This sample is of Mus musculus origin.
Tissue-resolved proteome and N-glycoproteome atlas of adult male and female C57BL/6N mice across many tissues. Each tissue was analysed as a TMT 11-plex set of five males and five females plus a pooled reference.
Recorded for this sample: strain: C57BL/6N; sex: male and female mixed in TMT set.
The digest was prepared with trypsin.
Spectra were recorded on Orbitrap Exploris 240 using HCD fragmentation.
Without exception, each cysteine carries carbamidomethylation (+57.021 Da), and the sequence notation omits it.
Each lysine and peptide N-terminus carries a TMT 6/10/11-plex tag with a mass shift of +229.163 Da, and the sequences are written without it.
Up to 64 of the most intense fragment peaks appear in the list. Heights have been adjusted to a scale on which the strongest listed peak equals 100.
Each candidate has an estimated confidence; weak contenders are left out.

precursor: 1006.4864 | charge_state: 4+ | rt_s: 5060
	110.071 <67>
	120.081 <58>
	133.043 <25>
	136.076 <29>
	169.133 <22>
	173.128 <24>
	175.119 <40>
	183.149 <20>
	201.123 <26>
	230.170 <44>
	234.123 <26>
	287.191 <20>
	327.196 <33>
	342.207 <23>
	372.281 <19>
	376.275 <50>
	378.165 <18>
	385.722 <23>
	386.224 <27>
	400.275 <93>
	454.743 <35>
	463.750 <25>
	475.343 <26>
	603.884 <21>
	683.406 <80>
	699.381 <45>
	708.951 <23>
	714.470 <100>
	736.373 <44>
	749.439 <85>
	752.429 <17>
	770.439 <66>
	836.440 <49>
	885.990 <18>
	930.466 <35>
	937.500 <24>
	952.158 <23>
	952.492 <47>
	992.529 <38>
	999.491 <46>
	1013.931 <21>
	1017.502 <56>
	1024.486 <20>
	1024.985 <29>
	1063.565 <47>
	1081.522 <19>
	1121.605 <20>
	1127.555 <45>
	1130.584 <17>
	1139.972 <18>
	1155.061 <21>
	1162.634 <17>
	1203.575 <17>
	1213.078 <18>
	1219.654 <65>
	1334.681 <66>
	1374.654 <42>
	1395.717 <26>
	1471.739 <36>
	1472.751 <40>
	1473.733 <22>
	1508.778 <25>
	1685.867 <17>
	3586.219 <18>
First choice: GLPWSCSIEDVQNFLSDCTIHDGVAGVHFIYTR
Match probability: 99%
Chemical formula: C176[13C]4H269N46[15N]O54S2; Monoisotopic mass: 4021.9294 Da; Bond coverage: 20 of 32; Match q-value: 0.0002; Protein match: Heterogeneous nuclear ribonucleoprotein F (Hnrnpf, Q9Z2X1); Protein positions: 17-49; Protein's organism: Mus musculus; Residues whose order the peaks leave open: P3-W4, E9-D10, Q12-L15, S16-C18, T19-I20, G26-V27, F29-T32
Marked peaks: 110.071 imm(H), 120.081 imm(F), 133.043 imm(C(cam)), 136.076 imm(Y), 173.128 internal SI-CO, 175.119 y(1), 201.123 internal SI, 230.170 cleaved tag, 287.191 b(1), 372.281 a(2), 400.275 b(2), 683.406 b(4), 699.381 y(5), 736.373 y(13)²⁺, 752.429 b(5)-H2O, 770.439 b(5), 836.440 y(6), 930.466 b(6), 992.529 y(8), 999.491 b(7)-H2O, 1017.502 b(7), 1024.486 y(18)²⁺, 1024.985 y(18)²⁺ isotope, 1063.565 y(9), 1130.584 b(8), 1162.634 y(10), 1219.654 y(11), 1334.681 y(12), 1374.654 b(10), 1471.739 y(13), 1472.751 y(13) isotope, 1473.733 b(11), 1685.867 y(15)